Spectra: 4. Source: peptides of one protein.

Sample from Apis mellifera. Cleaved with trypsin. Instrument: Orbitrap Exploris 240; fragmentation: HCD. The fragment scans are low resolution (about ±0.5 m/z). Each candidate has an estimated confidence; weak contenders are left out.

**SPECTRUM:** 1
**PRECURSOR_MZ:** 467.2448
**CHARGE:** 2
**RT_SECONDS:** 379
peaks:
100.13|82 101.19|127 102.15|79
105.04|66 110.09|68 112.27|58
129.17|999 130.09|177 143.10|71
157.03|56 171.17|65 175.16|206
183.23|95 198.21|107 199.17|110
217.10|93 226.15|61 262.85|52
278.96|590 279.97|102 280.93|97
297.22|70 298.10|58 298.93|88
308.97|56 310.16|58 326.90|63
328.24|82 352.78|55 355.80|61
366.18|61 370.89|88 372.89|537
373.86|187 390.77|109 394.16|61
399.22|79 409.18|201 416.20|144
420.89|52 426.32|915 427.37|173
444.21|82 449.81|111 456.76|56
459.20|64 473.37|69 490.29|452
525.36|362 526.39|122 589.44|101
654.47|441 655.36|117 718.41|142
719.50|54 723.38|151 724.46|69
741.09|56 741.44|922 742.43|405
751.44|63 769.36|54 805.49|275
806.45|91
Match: KSEVPAM[+15.9949]R (prob. 99%)
Assigned peaks: b7-H2O (741.44), b4-H2O (426.32), y4 (490.29), b7-H2O iso1 (742.43), y7 (805.49), y1 (175.16), b4-H2O iso1 (427.37), y6 (718.41), a1 (101.19), b2-NH3 (199.17), b2-H2O (198.21), y5 (589.44), y7 iso1 (806.45), b4 (444.21), b3-NH3 (328.24), y4-NH3 (473.37), y6 iso1 (719.50)

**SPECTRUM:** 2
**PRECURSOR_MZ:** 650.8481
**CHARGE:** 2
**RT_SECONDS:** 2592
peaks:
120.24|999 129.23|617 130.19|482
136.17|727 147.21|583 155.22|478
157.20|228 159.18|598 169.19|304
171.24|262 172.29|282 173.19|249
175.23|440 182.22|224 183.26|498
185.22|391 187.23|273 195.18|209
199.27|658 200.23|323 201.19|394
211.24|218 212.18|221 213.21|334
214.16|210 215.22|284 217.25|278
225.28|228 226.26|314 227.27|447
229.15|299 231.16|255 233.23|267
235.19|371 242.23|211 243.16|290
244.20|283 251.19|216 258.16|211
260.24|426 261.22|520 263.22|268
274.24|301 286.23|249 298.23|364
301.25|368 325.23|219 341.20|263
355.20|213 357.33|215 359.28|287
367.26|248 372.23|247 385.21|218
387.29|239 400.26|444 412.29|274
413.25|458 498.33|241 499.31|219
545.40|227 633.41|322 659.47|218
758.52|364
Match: QADDIVNWVIK (prob. 99%)
Assigned peaks: y1-H2O (129.23), W immonium (159.18), y1 (147.21), y2 (260.24), y6 (758.52), y2-NH3 (243.16), y3 (359.28), a2 (172.29), b4-H2O (412.29), y4 (545.40), b2-H2O (182.22), y5 (659.47), y2-H2O (242.23)

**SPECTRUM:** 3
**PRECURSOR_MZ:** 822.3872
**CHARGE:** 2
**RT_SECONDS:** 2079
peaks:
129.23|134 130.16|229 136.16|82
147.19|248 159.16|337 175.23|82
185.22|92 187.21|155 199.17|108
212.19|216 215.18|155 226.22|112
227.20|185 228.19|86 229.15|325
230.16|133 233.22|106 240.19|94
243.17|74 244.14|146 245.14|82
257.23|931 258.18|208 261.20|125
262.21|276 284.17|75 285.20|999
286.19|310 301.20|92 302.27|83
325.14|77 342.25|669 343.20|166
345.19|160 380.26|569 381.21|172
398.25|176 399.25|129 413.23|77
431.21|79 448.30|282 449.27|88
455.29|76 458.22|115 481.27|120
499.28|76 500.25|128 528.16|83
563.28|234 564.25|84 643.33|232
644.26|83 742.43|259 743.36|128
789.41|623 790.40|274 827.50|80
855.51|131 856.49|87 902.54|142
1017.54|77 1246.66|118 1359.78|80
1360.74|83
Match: HFLTQDLPEDWDK (prob. 99%)
Assigned peaks: b2 (285.20), a2 (257.23), y6 (789.41), b3-H2O (380.26), W immonium (159.16), y3 (448.30), y2 (262.21), y6 iso1 (790.40), b6 (742.43), y1 (147.19), y4 (563.28), y1-NH3 (130.16), b3 (398.25), b3-H2O iso1 (381.21), y2-H2O (244.14), y7 (902.54), y1-H2O (129.23), b7 (855.51), b6 iso1 (743.36), b4-H2O (481.27), y10 (1246.66), y3 iso1 (449.27), b7 iso1 (856.49), y4 iso1 (564.25), y11 iso1 (1360.74), y11 (1359.78), a7 (827.50), y3-NH3 (431.21), y8 (1017.54), b4 (499.28)

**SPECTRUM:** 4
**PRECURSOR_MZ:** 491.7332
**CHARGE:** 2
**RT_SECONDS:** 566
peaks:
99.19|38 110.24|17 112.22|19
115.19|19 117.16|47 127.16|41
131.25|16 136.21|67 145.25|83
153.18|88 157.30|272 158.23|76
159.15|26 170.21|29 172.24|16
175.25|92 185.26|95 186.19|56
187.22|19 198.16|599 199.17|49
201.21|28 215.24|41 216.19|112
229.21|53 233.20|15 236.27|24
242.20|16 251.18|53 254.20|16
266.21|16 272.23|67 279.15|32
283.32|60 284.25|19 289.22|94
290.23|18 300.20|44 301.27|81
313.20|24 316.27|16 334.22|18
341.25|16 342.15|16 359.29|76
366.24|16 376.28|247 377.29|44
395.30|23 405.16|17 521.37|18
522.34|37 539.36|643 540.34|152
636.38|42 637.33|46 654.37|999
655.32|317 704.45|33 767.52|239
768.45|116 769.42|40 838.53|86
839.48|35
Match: GSAIDYSGGR (prob. 99%)
Assigned peaks: y6 (654.37), y5 (539.36), b3-H2O (198.16), y6 iso1 (655.32), y1-H2O (157.30), y4 (376.28), y7 (767.52), y5 iso1 (540.34), y7 iso1 (768.45), b3 (216.19), y3 (289.22), y1 (175.25), y8 (838.53), b2 (145.25), a4 (301.27), y4-NH3 (359.29), y3-NH3 (272.23), Y immonium (136.21), a2 (117.16), y6-NH3 (637.33), y4 iso1 (377.29), y6-H2O (636.38), y2-NH3 (215.24), b2-H2O (127.16), y5-NH3 (522.34), y8 iso1 (839.48)

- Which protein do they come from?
  Protein disulfide-isomerase (LOC551435, A0A7M7SQD3).

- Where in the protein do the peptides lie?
  GSAIDYSGGR (109-118), QADDIVNWVIK (119-129), KSEVPAMR (307-314), HFLTQDLPEDWDK (352-364).

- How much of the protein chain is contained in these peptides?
  Sequence coverage is 8% (42 of 495 residues).